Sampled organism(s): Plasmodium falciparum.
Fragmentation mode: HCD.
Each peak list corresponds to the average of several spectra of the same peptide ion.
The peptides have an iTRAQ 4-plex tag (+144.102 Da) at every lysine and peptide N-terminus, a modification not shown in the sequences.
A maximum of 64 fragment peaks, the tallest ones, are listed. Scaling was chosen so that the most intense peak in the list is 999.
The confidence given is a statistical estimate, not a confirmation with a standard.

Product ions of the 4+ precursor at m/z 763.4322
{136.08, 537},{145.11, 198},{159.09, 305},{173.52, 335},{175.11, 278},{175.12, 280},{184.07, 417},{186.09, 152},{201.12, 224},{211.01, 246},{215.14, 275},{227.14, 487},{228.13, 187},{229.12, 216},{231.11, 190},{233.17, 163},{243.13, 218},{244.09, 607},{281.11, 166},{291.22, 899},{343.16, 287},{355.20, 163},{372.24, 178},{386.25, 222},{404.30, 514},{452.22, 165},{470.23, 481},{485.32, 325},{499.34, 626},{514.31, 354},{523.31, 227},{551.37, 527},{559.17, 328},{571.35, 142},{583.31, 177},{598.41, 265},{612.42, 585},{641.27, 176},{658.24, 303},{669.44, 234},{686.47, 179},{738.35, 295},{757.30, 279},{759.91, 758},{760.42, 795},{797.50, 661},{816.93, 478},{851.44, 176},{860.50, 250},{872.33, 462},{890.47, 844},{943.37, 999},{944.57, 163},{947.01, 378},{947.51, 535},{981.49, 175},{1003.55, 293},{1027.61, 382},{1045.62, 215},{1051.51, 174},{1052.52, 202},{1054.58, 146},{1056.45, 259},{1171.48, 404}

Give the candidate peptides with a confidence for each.
QLLLGQFTLLFNPWNREDAVFLK
P(correct): 99%

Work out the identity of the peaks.
whole tag 145.11
W immonium 159.09
y(1) 291.22
b(2) 386.25
y(2) 404.30
b(3) 499.34
y(3) 551.37
b(4) 612.42
b(5) 669.44
y(11)²⁺ 759.91
y(11)²⁺ isotope 760.42
b(6) 797.50
y(12)²⁺ 816.93
y(13)²⁺ 890.47
b(7) 944.57
y(14)²⁺ 947.01
y(14)²⁺ isotope 947.51
y(15)²⁺ 1003.55
b(8)-H2O 1027.61
b(8) 1045.62

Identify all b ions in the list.
b2, b3, b4, b5, b6, b7 and b8.

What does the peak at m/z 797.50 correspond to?
The peak at m/z 797.50 is b(6): the first 6 residues (QLLLGQ), charge 1+.

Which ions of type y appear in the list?
y1, y2, y3, y11, y12, y13, y14 and y15.